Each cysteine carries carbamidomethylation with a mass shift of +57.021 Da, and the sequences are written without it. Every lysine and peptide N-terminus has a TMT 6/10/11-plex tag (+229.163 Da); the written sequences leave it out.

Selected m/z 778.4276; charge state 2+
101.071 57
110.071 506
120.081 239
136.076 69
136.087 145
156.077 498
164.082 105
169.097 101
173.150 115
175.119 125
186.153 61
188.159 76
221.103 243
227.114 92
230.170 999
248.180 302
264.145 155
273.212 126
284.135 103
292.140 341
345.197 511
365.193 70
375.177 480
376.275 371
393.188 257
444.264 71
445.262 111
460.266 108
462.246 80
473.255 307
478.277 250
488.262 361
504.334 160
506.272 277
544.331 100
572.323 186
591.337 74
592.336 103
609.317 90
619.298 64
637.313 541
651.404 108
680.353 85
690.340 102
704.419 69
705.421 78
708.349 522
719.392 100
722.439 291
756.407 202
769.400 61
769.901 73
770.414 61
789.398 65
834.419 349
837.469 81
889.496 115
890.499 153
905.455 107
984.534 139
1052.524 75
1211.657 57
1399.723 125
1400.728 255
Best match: DQVFDAFQK
How sure: 0.99
Could also be: none
Calculated monoisotopic mass: 1554.8448 Da
Cleavages seen: 8 of 8
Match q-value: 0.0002
Precursor neutral mass: 1554.841 Da
Order not fixed by the main ion series: none
Fragment ions: imm. Q (101.071); imm. F (120.081); intact tag (230.170); b1 (345.197); y1 (376.275); a2 (445.262); b2 (473.255); y2 (504.334); a3 (544.331); b3 (572.323); y3 (651.404); b4 (719.392); y4 (722.439); b5 (834.419); y5 (837.469); b6 (905.455); y6 (984.534); b7 (1052.524); y8 (1211.657)

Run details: Cleavage enzyme: trypsin. Mass spectrometer Q Exactive, fragmentation HCD.